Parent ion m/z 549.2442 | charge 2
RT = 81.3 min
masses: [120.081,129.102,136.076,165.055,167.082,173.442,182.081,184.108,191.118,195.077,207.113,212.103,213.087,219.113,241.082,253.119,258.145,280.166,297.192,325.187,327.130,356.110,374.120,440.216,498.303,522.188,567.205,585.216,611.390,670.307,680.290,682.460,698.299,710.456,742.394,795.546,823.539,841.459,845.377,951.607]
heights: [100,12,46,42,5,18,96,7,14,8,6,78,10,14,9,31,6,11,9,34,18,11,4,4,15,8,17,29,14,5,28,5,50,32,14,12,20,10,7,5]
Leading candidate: EEDPNIFAY
Match probability: 99%
Runners-up: none found
Modified residues: none
Formula: C50H68N10O18
Theoretical neutral mass: 1096.4713 Da
Explained intensity: 70%
Measured neutral mass: 1096.474 Da
Interpreted peaks: {"y1": 182.081, "y2": 253.119, "b3": 374.120, "b5": 585.216, "b6": 698.299, "b2-H2O": 241.082, "b3-H2O": 356.110, "b5-H2O": 567.205, "b6-H2O": 680.290, "a6": 670.307, "internal PN-CO": 184.108, "internal FA-CO": 191.118, "internal PN": 212.103, "internal DP": 213.087, "internal FA": 219.113, "internal PNI": 325.187, "internal DPN": 327.130, "internal DPNI": 440.216, "Imm-F": 120.081, "Imm-Y": 136.076}

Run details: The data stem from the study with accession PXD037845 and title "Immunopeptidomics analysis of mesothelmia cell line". This one is from Homo sapiens. Sample preparation did not include digestion with a protease. Acquisition was done on Orbitrap Fusion.